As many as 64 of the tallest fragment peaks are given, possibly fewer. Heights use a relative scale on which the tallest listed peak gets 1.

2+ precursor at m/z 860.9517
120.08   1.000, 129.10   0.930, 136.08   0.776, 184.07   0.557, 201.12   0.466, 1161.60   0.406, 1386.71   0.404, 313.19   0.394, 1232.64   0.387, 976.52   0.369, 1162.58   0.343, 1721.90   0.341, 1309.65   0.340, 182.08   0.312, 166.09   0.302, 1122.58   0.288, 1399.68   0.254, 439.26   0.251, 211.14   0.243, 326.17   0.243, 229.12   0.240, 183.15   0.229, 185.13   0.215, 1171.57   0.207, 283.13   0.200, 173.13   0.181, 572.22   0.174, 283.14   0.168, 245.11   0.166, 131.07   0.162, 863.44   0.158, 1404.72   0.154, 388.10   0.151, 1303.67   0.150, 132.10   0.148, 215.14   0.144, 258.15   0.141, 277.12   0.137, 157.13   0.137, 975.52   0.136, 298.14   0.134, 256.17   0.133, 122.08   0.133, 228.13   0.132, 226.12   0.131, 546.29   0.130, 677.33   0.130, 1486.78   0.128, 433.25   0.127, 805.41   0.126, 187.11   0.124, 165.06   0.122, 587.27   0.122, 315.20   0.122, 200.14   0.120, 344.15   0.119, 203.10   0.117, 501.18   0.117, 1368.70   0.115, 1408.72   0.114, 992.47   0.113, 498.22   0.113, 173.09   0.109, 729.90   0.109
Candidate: IAQVFGLDSIMGNKDL
P(correct): 0.99
Chemical formula: C76H125N19O24S; Explained intensity: 25%; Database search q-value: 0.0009; Observed mass: 1719.889 Da
Peak assignments:
132.10  y1
546.29  y5
677.33  y6
992.47  y9
1162.58  y11
1309.65  y12
1408.72  y13
185.13  b2
313.19  b3
1232.64  b12
229.12  y2-H2O
157.13  a2
120.08  F immonium

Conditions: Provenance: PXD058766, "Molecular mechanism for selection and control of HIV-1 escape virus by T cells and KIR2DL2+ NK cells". The study covers Homo sapiens and Human immunodeficiency virus 1. Conditions of this sample: strain: CD4.221-C*12:02; material: B lymphoblastoid cells; treatment: HIV-1 NL4-3 PolV472A infection; genotype: virus Pol V472A mutant; time: 3 days post infection; extract: HLA class I peptides (W6/32 immunoprecipitation); fraction: even fraction pool. Undigested sample; no protease applied. Run on Q Exactive HF.